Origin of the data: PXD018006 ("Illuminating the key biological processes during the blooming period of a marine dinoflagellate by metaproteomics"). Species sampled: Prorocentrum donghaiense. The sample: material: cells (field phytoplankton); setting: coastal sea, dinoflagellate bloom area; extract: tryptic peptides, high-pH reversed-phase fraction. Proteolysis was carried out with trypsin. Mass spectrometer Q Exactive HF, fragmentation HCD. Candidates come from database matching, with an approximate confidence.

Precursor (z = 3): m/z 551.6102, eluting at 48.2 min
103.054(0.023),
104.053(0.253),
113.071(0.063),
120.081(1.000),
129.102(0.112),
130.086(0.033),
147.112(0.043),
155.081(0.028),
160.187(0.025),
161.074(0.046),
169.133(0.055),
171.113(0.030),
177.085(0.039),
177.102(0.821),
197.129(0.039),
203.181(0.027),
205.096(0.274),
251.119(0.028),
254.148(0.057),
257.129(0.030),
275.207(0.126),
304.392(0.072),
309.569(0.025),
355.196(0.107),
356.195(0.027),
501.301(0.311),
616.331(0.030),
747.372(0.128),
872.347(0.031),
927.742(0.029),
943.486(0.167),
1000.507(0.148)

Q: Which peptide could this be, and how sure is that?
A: GFLGMFGPVMDPEKK
Confidence: very strong

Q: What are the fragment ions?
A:
ion	m/z
M immonium	104.053
F immonium	120.081
y1-H2O	129.102
y1-NH3	130.086
y1	147.112
int. GP	155.081
int. PV-CO	169.133
int. LG	171.113
a2	177.102
int. PV	197.129
b2	205.096
int. GPV	254.148
y2	275.207
int. PEK	355.196
y4	501.301
y5	616.331
y6	747.372
y8	943.486
y9	1000.507

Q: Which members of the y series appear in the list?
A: y1, y2, y4, y5, y6, y8 and y9.

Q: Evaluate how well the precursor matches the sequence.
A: The computed m/z is 551.6107; the error is therefore -0.9 ppm.

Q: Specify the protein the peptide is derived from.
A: Uncharacterized protein (PCOR1329_LOCUS81747, A0ABN9Y1V5, Prorocentrum cordatum), residues 597 to 611 (not unique: other genes encoding it, 1).